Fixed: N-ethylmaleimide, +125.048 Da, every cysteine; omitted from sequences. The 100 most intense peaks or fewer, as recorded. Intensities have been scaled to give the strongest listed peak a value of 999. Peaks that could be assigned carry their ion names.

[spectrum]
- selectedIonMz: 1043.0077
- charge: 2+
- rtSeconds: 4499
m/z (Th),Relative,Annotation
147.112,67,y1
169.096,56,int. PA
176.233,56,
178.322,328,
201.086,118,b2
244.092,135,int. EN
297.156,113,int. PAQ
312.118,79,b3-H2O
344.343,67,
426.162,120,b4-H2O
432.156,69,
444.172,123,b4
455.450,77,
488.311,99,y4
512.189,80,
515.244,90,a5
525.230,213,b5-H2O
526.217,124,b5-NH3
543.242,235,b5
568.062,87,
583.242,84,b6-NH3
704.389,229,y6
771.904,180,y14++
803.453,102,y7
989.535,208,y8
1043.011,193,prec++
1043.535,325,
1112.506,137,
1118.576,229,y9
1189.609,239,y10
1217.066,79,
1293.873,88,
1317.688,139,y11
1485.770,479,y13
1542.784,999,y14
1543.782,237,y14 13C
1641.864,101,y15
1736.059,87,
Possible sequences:
#1 EAENVGPAQAEWVSEELVK	99%
Elemental formula: C91H141N23O33; Explained intensity: 77%; Residues whose order the peaks leave open: E1-A2, E3-N4, P7-A8, S14-E15, E16-V18

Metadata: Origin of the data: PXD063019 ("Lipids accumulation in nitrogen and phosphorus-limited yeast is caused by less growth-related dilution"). The study's record names Yarrowia lipolytica and Rhodotorula toruloides. Recorded for this sample: strain: IFO0880; material: cells; method: label-free data-dependent acquisition, Orbitrap Fusion Lumos. The protein sample was treated with trypsin for digestion. Peptide fragmentation: HCD.